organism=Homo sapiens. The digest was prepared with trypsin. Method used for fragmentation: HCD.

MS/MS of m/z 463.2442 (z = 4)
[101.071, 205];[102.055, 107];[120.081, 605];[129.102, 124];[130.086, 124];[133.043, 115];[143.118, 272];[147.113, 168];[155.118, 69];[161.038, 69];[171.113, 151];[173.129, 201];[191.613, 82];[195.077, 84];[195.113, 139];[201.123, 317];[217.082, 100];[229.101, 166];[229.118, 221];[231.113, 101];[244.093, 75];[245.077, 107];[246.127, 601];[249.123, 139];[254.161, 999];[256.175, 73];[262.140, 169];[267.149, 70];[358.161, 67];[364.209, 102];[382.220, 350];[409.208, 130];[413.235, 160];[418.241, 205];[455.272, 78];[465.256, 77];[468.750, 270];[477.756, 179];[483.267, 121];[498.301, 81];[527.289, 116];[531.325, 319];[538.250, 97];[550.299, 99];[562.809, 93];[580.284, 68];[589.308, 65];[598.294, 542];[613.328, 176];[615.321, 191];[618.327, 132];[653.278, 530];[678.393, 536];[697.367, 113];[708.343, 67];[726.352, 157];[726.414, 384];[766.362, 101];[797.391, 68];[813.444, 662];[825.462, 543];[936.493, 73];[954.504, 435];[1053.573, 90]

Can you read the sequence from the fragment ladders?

Neutral mass 1848.948 Da (precursor m/z 463.2442, 4+).

Starting from water plus a proton (19.018), the y series reads from the C-terminus:
y1 147.113: +128.095 = K
y2 262.140: +115.027 = D
y3 418.241: +156.101 = R
y4 531.325: +113.084 = L/I
y5 678.393: +147.068 = F
y6 825.462: +147.069 = F
y7 954.504: +129.042 = E
y8 1053.573: +99.069 = V
Beyond the last y ion, up to the whole peptide (MH+): 796.38 = residues left unassigned

b ladder, starting at 1.007 for a proton, read from the N-terminus:
b2 254.161: +253.154 = maybe P + R; order not shown
b3 382.220: +128.059 = Q
b4 483.267: +101.047 = T
b5 598.294: +115.027 = D
b6 726.352: +128.058 = Q
b7 797.391: +71.039 = A

What the steps support is <253.154>QTDQAVEFFLRDK; they leave the rest open. Any L could be I.

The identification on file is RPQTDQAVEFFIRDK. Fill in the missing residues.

Gap 253.154 -> RP (253.154)
Peptide mass: 1848.948 Da (calculated).

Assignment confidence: 0.99
Peaks accounted for: 101.07 [imm. Q], 102.06 [imm. E], 120.08 [imm. F], 129.10 [y1-H2O], 130.09 [y1-NH3], 143.12 [internal AV-CO], 147.11 [y1], 171.11 [internal AV], 191.61 [b3(2+)], 201.12 [internal VE-CO], 217.08 [internal TD], 229.12 [internal VE], 244.09 [internal DQ], 254.16 [b2], 262.14 [y2], 364.21 [b3-H2O], 382.22 [b3], 413.24 [y6(2+)], 418.24 [y3], 455.27 [a4], 465.26 [b4-H2O], 468.75 [y7-H2O(2+)], 477.76 [y7(2+)], 483.27 [b4], 527.29 [y8(2+)], 531.33 [y4], 562.81 [y9(2+)], 580.28 [b5-H2O], 598.29 [b5], 618.33 [y10-NH3(2+)], 678.39 [y5], 708.34 [b6-H2O], 726.35 [b6], 797.39 [b7], 825.46 [y6], 936.49 [y7-H2O], 954.50 [y7], 1053.57 [y8]